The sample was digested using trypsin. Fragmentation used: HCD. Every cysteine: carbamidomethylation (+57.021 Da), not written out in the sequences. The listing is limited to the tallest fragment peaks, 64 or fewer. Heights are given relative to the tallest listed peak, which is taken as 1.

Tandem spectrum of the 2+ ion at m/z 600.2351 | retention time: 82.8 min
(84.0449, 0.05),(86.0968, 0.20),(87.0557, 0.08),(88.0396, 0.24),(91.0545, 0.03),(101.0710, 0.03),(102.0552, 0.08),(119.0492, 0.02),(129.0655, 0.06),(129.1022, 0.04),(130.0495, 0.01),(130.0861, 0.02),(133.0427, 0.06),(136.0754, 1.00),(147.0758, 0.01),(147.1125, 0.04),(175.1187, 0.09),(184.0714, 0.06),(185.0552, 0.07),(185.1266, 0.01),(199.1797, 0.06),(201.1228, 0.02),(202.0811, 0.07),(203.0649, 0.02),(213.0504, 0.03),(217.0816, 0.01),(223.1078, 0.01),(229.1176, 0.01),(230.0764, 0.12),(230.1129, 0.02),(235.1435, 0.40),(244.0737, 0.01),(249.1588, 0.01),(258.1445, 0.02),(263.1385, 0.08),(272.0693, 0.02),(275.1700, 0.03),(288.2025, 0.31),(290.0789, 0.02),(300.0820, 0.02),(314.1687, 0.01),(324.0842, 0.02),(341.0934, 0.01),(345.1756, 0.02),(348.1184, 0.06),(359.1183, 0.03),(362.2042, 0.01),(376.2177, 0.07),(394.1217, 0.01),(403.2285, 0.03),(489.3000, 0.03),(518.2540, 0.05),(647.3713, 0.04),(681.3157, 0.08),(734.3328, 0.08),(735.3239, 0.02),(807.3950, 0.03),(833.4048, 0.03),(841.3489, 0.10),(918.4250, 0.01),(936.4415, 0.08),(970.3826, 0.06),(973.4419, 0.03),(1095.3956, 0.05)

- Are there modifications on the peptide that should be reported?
  Affirmative: deamidation on Q3.

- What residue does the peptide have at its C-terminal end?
  R, arginine.

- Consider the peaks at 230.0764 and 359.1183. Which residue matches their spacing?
  Gap 129.0419: glutamine (Q) with deamidation, residue mass 129.0426.

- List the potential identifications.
  NDQ[Deamidated]CYDDIR
Match confidence: 0.99

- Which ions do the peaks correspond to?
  {"L/I immonium": 86.0968, "a1+": 87.0557, "D immonium": 88.0396, "C(cam) immonium": 133.0427, "Y immonium": 136.0754, "y1+": 175.1187, "int. DI-CO": 201.1228, "a2+": 202.0811, "b2-NH3+": 213.0504, "int. DI": 229.1176, "b2+": 230.0764, "y2+": 288.2025, "int. Q[Deamidated]C": 290.0789, "b3+": 359.1183, "int. YDD": 394.1217, "y3+": 403.2285, "y4+": 518.2540, "y5+": 681.3157, "y6+": 841.3489, "y7+": 970.3826}

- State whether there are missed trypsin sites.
  None present.

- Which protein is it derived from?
  Coronin-1C (CORO1C, Q9ULV4), residues 20 to 28.